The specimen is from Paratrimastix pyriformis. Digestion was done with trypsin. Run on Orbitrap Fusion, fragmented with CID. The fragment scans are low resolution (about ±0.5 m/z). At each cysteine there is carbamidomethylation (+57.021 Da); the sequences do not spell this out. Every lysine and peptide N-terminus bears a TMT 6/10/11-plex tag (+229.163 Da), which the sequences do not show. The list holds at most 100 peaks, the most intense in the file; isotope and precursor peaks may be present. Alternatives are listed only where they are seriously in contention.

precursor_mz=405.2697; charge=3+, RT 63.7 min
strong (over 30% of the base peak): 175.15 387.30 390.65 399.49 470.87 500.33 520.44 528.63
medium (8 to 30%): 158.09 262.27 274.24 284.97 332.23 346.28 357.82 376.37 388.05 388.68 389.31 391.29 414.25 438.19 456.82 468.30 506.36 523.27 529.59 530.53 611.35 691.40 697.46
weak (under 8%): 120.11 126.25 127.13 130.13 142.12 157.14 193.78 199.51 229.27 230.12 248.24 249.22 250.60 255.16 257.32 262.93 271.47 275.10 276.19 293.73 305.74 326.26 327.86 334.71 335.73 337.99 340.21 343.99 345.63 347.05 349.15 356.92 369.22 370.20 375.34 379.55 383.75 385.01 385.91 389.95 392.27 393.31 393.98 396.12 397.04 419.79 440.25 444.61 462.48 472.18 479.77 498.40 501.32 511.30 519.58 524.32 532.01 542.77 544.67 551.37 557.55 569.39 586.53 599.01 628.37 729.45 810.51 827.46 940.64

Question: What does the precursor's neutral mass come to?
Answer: Neutral mass = 3 × (m/z − 1.00728) = 1212.787 Da.

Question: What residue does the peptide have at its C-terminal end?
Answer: R = arginine.

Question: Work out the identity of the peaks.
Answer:
mz,ion
158.09,y1-NH3
175.15,y1
274.24,y2
357.82,b4++
387.30,y3
399.49,p-H2O+++
414.25,b5++
468.30,b2-NH3
470.87,b6++
500.33,y4
501.32,y4 isotope
520.44,b7++
586.53,b3
628.37,y5
729.45,y6
827.46,b5
940.64,b6

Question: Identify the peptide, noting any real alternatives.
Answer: RVTQLLVR
Confidence: very high, 99%

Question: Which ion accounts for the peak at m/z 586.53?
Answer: The peak at m/z 586.53 is the ion b3, which here means the first 3 residues (RVT), charge 1+.

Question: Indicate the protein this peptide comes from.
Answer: Phytoene dehydrogenase (PAPYR_5236, A0ABQ8UIA1), residues 299 to 306.

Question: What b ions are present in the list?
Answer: b3, b4, b5, b6 and b7.